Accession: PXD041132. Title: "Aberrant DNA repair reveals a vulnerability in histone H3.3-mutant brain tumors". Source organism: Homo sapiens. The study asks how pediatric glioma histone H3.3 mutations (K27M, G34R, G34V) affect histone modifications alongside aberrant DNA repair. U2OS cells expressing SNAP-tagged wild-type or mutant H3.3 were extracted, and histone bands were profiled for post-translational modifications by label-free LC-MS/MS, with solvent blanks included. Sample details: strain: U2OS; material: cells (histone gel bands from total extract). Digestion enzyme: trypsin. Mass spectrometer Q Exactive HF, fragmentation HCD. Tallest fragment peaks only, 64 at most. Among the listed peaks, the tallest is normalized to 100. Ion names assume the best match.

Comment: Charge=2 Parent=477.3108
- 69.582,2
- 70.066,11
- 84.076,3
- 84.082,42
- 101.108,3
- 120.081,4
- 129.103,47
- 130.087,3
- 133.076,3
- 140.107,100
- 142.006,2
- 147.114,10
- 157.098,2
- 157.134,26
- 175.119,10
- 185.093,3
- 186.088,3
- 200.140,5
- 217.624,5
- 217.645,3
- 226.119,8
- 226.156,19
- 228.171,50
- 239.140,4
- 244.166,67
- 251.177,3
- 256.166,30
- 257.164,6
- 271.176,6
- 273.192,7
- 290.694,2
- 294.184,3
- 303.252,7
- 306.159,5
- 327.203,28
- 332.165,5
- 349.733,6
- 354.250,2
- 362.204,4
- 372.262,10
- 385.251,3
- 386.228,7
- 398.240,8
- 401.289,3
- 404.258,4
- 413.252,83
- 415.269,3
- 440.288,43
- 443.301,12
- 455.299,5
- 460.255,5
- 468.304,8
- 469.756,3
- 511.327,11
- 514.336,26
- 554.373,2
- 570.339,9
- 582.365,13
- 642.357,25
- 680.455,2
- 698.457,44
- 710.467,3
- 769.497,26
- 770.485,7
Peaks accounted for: {"70.066": "imm(P)", "84.082": "imm(K-NH3)", "101.108": "imm(K)", "129.103": "y1-H2O", "130.087": "y1-NH3", "147.114": "y1", "157.134": "a1", "200.140": "int AK", "226.156": "y2-H2O", "228.171": "a2", "239.140": "b2-NH3", "244.166": "y2", "256.166": "b2", "271.176": "int AAK", "327.203": "int AK(prop)A", "349.733": "y6^2", "354.250": "y3-H2O", "372.262": "y3", "385.251": "y7^2", "398.240": "int AK(prop)AA", "404.258": "b7^2", "440.288": "b3", "443.301": "y4", "455.299": "int K(prop)AAK", "468.304": "prec-H2O^2", "511.327": "b4", "514.336": "y5", "582.365": "b5", "698.457": "y6", "710.467": "b6", "769.497": "y7"}
Best match: K(prop)AK(prop)AAKPK
P(correct): 0.85
Competing matches: (prop)-KAK(prop)AAKPK (0.05)
The site of the modification is ambiguous.
Modified residues: propionylation on K1 and propionylation on K3 | Elemental formula: C44H80N12O11 | Calculated mass: 952.6070 Da | Intensity explained: 63% | Bond coverage: 7 of 7 | From protein: Histone H1.4 (H1-4, P10412) | Order not fixed by the main ion series: none